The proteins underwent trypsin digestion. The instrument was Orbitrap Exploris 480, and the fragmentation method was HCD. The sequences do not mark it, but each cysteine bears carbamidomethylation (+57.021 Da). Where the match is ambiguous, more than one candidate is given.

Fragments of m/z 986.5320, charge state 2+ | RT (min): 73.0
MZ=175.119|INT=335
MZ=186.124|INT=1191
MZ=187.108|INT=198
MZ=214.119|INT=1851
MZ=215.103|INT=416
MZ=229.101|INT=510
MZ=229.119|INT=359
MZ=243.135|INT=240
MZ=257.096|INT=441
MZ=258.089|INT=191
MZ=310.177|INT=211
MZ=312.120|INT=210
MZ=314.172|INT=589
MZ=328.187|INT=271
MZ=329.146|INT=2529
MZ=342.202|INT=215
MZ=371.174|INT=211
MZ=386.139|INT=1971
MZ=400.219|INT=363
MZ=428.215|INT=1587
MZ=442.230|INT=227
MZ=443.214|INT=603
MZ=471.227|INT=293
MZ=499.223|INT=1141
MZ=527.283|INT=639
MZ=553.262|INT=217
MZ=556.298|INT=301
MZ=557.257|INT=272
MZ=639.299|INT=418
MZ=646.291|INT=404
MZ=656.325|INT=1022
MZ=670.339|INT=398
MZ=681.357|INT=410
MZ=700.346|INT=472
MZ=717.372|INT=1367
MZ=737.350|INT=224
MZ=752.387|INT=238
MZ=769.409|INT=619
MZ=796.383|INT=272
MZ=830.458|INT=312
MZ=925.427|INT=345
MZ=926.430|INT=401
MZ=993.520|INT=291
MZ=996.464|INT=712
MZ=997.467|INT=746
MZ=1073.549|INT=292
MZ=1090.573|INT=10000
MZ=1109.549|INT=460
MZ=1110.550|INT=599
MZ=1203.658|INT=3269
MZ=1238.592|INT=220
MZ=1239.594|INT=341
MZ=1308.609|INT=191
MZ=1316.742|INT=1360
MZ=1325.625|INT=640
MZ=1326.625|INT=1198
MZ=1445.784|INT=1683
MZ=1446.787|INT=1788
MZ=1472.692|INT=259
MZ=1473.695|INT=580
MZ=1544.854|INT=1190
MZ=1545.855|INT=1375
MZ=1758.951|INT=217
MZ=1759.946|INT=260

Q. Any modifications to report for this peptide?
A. Modifications to report: none.

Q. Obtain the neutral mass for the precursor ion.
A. Take the m/z, subtract 1.00728, multiply what remains by 2, and you get 1971.049 Da.

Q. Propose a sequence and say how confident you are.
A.
1. NVDVVEILPYLPCLTAR 0.99

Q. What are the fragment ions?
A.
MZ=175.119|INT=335 [y1]
MZ=186.124|INT=1191 [a2]
MZ=187.108|INT=198 [int VD-CO]
MZ=214.119|INT=1851 [b2]
MZ=215.103|INT=416 [int VD]
MZ=229.101|INT=510 [?]
MZ=229.119|INT=359 [int VE]
MZ=243.135|INT=240 [int EI]
MZ=257.096|INT=441 [?]
MZ=258.089|INT=191 [int PC]
MZ=310.177|INT=211 [int VVE-H2O]
MZ=312.120|INT=210 [b3-NH3]
MZ=314.172|INT=589 [int VDV]
MZ=328.187|INT=271 [int VVE]
MZ=329.146|INT=2529 [b3]
MZ=342.202|INT=215 [int VEI]
MZ=371.174|INT=211 [int LPC]
MZ=386.139|INT=1971 [?]
MZ=400.219|INT=363 [a4]
MZ=428.215|INT=1587 [b4]
MZ=442.230|INT=227 [?]
MZ=443.214|INT=603 [int DVVE]
MZ=471.227|INT=293 [?]
MZ=499.223|INT=1141 [?]
MZ=527.283|INT=639 [b5]
MZ=553.262|INT=217 [?]
MZ=556.298|INT=301 [?]
MZ=557.257|INT=272 [?]
MZ=639.299|INT=418 [b6-NH3]
MZ=646.291|INT=404 [?]
MZ=656.325|INT=1022 [b6]
MZ=670.339|INT=398 [?]
MZ=681.357|INT=410 [?]
MZ=700.346|INT=472 [y6-NH3]
MZ=717.372|INT=1367 [y6]
MZ=737.350|INT=224 [?]
MZ=752.387|INT=238 [b7-NH3]
MZ=769.409|INT=619 [b7]
MZ=796.383|INT=272 [?]
MZ=830.458|INT=312 [y7]
MZ=925.427|INT=345 [?]
MZ=926.430|INT=401 [?]
MZ=993.520|INT=291 [y8]
MZ=996.464|INT=712 [?]
MZ=997.467|INT=746 [?]
MZ=1073.549|INT=292 [y9-NH3]
MZ=1090.573|INT=10000 [y9]
MZ=1109.549|INT=460 [?]
MZ=1110.550|INT=599 [?]
MZ=1203.658|INT=3269 [y10]
MZ=1238.592|INT=220 [?]
MZ=1239.594|INT=341 [?]
MZ=1308.609|INT=191 [?]
MZ=1316.742|INT=1360 [y11]
MZ=1325.625|INT=640 [?]
MZ=1326.625|INT=1198 [?]
MZ=1445.784|INT=1683 [y12]
MZ=1446.787|INT=1788 [y12 M+1]
MZ=1472.692|INT=259 [?]
MZ=1473.695|INT=580 [?]
MZ=1544.854|INT=1190 [y13]
MZ=1545.855|INT=1375 [y13 M+1]
MZ=1758.951|INT=217 [y15]
MZ=1759.946|INT=260 [y15 M+1]

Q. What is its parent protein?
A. Mitochondrial antiviral-signaling protein (MAVS, Q7Z434), residues 21 to 37.

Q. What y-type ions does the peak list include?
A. y1, y6, y7, y8, y9, y10, y11, y12, y13 and y15.